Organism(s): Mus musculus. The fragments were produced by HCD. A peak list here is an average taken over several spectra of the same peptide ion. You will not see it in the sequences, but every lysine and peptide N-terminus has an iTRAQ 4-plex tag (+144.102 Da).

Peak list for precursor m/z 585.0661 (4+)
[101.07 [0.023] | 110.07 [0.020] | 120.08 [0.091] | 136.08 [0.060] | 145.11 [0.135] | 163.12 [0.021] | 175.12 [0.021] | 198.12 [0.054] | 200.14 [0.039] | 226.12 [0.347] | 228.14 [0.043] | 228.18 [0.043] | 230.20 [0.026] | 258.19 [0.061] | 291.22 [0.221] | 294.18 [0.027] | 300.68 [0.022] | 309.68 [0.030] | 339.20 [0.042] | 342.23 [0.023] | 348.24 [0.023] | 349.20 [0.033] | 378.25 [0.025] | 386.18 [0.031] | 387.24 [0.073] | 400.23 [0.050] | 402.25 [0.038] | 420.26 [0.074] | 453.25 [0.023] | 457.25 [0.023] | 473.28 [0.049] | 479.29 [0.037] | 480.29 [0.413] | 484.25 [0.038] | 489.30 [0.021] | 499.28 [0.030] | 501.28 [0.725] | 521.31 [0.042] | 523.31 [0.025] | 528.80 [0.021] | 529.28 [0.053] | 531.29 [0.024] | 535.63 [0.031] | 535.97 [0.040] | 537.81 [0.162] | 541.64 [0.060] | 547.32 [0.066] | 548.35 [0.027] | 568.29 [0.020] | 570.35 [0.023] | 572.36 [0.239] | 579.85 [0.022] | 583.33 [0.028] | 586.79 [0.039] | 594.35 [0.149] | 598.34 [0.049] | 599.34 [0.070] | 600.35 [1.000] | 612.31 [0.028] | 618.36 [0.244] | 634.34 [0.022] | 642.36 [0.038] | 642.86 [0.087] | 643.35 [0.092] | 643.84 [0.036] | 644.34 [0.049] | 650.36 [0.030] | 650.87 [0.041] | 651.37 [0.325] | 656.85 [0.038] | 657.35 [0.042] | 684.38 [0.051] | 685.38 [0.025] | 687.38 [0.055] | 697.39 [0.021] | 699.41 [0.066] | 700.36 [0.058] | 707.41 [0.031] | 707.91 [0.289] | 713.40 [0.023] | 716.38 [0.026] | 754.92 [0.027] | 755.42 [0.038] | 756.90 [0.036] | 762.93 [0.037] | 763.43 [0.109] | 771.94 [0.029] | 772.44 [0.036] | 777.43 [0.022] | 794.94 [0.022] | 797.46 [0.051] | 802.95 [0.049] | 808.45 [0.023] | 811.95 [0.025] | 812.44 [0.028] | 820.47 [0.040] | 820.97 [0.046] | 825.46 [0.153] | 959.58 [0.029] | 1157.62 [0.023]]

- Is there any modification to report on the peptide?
  Yes, it has phosphorylation on S12.

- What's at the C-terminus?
  Lysine [K].

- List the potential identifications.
  LENVPQLNLDKS(+79.97)PTEK (0.99)

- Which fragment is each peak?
  600.35 is b4, 501.28 is b3, 480.29 is y6-H3PO4++, 226.12 is int. PQ, 651.37 is y9-H3PO4++, 707.91 is y10-H3PO4++, 618.36 is y4, 572.36 is a4, 291.22 is y1, 537.81 is y7-H3PO4++, 825.46 is b6, 594.35 is y8-H3PO4++, 145.11 is tag ion, 420.26 is y2, 387.24 is b2, 258.19 is b1, 700.36 is y9++, 687.38 is y5-H3PO4, 198.12 is int. PQ-CO, 529.28 is y6++, 797.46 is a6, 473.28 is a3, 820.97 is y12-H3PO4++ M+1, 228.14 is int. LN, 339.20 is int. PQL, 521.31 is y3, 820.47 is y12-H3PO4++, 200.14 is int. LN-CO, 586.79 is y7++, 402.25 is y2-H2O, 484.25 is b3-NH3, 772.44 is y11-H3PO4++ M+1, 756.90 is y10++, 309.68 is y4++, 959.58 is y6-H3PO4, 771.94 is y11-H3PO4++, 230.20 is a1, 101.07 is imm. Q, 453.25 is int. PQLN, 300.68 is y4-H2O++, 697.39 is b5

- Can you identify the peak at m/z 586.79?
  At m/z 586.79 the ion is y7++, which denotes the last 7 residues (DKSPTEK), charge 2+.

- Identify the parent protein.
  Poly(ADP-ribose) glycohydrolase (Parg, O88622), residues 124 to 139.